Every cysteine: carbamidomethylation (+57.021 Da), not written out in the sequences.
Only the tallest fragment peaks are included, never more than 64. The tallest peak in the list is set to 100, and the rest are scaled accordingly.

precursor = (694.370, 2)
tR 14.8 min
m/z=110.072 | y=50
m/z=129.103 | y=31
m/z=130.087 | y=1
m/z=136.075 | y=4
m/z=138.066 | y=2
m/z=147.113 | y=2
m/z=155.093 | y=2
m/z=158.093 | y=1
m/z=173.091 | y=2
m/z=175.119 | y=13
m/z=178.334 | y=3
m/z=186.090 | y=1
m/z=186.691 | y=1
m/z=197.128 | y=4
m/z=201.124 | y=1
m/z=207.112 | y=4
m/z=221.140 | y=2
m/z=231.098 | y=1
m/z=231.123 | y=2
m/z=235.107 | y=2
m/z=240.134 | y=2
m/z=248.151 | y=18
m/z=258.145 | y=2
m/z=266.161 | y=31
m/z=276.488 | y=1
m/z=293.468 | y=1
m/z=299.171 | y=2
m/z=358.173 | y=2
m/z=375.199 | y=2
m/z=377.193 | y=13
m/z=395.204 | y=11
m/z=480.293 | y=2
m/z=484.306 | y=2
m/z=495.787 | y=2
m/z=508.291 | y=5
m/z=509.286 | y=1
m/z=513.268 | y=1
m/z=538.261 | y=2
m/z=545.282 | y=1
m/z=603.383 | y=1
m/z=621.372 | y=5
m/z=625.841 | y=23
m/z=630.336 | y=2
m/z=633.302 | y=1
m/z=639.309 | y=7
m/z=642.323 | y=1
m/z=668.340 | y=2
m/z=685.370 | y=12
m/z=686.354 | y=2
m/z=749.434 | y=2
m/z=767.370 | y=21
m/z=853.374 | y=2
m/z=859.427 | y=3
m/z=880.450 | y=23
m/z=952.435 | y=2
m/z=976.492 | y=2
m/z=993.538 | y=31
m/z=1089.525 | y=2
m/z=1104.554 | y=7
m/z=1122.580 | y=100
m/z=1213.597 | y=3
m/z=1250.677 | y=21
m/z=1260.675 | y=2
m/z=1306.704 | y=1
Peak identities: y1+ 175.12, y3+ 375.20, y4+ 538.26, y5+ 639.31, y6+ 767.37, y7+ 880.45, y8+ 993.54, y9+ 1122.58, y10+ 1250.68, y10++ 625.84, b2+ 266.16, b3+ 395.20, b4+ 508.29, b5+ 621.37, b6+ 749.43, y1-NH3+ 158.09, y3-NH3+ 358.17, b2-H2O+ 248.15, b3-H2O+ 377.19, a4+ 480.29, p-H2O++ 685.37, internal YA-CO 207.11, internal YA 235.11, internal KE-H2O 240.13, internal KE 258.15, imm H 110.07, imm Y 136.08
Proposed peptide: HKELIQTYAER
Estimated probability: 99%
Elemental formula: C61H98N18O19
Calculated monoisotopic mass: 1386.7256 Da
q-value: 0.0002
Order not shown by the fragments: A9-E10

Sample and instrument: The sample analysed here came from Vibrio cholerae O1 biovar El Tor str. N16961. Conditions of this sample: strain: N16961; material: membrane fraction; fraction: gel band 10. The sample was digested using trypsin. Mass spectrometer used: Orbitrap Fusion Lumos.